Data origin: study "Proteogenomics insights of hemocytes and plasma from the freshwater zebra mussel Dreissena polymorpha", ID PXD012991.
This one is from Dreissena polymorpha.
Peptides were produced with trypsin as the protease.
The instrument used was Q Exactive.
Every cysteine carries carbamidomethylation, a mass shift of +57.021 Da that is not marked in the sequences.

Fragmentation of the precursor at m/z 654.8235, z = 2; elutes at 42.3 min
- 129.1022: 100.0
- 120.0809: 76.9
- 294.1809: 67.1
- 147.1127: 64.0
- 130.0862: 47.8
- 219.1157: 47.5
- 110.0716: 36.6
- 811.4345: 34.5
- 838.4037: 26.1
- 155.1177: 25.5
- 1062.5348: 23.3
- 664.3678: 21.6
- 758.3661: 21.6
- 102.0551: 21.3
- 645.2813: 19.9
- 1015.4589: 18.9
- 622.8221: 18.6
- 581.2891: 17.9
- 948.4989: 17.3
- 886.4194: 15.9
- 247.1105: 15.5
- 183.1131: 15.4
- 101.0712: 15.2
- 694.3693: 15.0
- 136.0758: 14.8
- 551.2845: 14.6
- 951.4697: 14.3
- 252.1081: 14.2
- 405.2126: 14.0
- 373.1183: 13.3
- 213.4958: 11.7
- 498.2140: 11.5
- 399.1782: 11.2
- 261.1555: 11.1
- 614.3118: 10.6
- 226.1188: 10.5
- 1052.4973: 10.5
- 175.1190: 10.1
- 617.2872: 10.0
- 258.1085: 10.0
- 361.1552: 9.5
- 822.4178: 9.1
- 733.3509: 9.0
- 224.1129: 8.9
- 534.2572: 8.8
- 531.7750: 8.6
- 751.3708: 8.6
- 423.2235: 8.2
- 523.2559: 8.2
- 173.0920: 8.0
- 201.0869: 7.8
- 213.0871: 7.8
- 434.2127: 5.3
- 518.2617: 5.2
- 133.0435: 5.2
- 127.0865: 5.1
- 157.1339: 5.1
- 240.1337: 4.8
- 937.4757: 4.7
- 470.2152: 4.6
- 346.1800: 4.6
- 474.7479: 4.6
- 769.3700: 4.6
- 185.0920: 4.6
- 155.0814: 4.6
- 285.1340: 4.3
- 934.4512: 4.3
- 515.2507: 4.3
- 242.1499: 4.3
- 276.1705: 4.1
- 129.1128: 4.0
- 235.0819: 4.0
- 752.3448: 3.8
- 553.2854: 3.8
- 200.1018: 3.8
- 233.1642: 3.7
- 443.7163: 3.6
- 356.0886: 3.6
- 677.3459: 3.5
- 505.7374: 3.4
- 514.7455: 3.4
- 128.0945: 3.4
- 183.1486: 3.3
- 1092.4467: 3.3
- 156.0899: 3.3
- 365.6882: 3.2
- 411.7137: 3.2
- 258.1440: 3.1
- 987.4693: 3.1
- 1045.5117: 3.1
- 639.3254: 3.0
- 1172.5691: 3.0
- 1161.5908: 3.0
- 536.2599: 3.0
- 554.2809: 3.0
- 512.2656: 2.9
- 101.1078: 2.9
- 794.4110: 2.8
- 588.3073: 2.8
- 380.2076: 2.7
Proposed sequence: M[Oxidation]VNHFIQEFK [very high, 99%]
Chemical formula: C60H89N15O16S | Calculated monoisotopic mass: 1307.6332 Da | Explained intensity: 73% | Bonds covered: 9 of 9 | Observed mass: 1307.632 Da
Peak identities: imm(Q) (101.0712), imm(K) (101.1078), imm(E) (102.0551), imm(H) (110.0716), imm(F) (120.0809), y1-H2O (129.1022), y1-NH3 (130.0862), y1 (147.1127), b2-CH4SO (183.1131), a2 (219.1157), int NH-CO (224.1129), int IQ (242.1499), b2 (247.1105), int NH (252.1081), int QE (258.1085), y2-H2O (276.1705), int HF (285.1340), y2 (294.1809), b3 (361.1552), int NHF (399.1782), y3-H2O (405.2126), y3 (423.2235), b4-CH4SO (434.2127), b7^2 (443.7163), a4 (470.2152), y7^2 (474.7479), b4 (498.2140), int FIQE (518.2617), y8-NH3^2 (523.2559), y8^2 (531.7750), y4-NH3 (534.2572), y4 (551.2845), a5 (617.2872), prec-CH4SO^2 (622.8221), b5 (645.2813), y5 (664.3678), b6-CH4SO (694.3693), b6 (758.3661), y6-NH3 (794.4110), y6 (811.4345), b7 (886.4194), y7 (948.4989), b8-CH4SO (951.4697), a8 (987.4693), b8 (1015.4589), y8-NH3 (1045.5117), y8 (1062.5348), y9 (1161.5908)